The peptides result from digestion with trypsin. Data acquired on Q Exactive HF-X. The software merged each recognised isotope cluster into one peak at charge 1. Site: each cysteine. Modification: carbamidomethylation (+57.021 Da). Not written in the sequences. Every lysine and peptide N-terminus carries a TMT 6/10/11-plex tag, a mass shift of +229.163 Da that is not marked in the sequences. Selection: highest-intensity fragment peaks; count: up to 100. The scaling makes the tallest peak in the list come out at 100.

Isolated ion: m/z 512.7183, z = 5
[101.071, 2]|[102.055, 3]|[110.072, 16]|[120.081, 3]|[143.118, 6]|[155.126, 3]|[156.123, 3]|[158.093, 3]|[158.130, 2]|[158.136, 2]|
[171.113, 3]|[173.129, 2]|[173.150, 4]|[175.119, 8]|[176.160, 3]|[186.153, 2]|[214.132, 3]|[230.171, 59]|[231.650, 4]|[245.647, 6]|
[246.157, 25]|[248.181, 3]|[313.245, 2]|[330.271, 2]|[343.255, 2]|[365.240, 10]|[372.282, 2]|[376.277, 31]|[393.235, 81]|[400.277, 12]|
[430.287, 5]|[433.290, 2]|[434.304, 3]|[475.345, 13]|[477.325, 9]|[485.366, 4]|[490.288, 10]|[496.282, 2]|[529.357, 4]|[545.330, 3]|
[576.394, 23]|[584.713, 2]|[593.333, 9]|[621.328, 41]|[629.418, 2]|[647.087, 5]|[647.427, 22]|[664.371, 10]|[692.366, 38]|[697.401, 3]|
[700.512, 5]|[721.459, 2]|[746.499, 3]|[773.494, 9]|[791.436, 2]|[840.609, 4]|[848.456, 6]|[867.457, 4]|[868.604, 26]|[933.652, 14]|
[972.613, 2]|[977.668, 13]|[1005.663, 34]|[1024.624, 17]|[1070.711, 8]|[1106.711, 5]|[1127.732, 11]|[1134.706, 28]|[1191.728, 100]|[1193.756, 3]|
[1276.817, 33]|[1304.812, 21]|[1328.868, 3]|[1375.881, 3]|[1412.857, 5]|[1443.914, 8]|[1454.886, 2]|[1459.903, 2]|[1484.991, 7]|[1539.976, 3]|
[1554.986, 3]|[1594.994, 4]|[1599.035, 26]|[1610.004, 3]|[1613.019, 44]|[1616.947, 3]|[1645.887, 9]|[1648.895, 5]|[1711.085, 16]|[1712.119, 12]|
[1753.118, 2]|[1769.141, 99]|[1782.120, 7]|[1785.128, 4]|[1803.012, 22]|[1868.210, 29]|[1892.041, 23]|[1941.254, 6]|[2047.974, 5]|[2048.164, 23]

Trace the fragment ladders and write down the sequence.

From precursor m/z 512.7183 and charge 5+, the neutral mass comes to 2558.555 Da.

From the C-terminus, the y series, with water plus one proton (19.018) as its origin:
y1 376.277: +357.259 = K(+229.16)
y2 477.325: +101.048 = T
y3 576.394: +99.069 = V
y4 933.652: +357.258 = K(+229.16)
y5 1070.711: +137.059 = H
y6 1127.732: +57.021 = G
y7 1484.991: +357.259 = K(+229.16)
y8 1599.035: +114.044 = N
y9 1712.119: +113.084 = L/I
y10 1769.141: +57.022 = G
y11 1868.210: +99.069 = V
Between the last y ion and the whole peptide (MH+): 691.35 = an unread stretch

Stepping through the b ions from the N-terminus, beginning from a proton (1.007):
b1 393.235: +392.228 = Y with the terminal +229.16
b2 490.288: +97.053 = P
b3 621.328: +131.040 = M
b4 692.366: +71.038 = A
b5 791.436: +99.070 = V
b6 848.456: +57.020 = G

We match the spectrum to YPMAVGLNKGHKVTK, calculated mass 2558.554 Da. Caveat: nothing in these steps tells L from I.

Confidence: confident
Peaks accounted for: {"immonium H": 110.072, "intact tag": 230.171, "a1": 365.240, "y1": 376.277, "b1": 393.235, "y2": 477.325, "b2": 490.288, "y3": 576.394, "a3": 593.333, "b3": 621.328, "y12^3": 647.087, "a4": 664.371, "b4": 692.366, "b5": 791.436, "b6": 848.456, "y4": 933.652, "y5": 1070.711, "y6": 1127.732, "y7": 1484.991, "y8": 1599.035, "y9": 1712.119, "y10": 1769.141, "y11": 1868.210}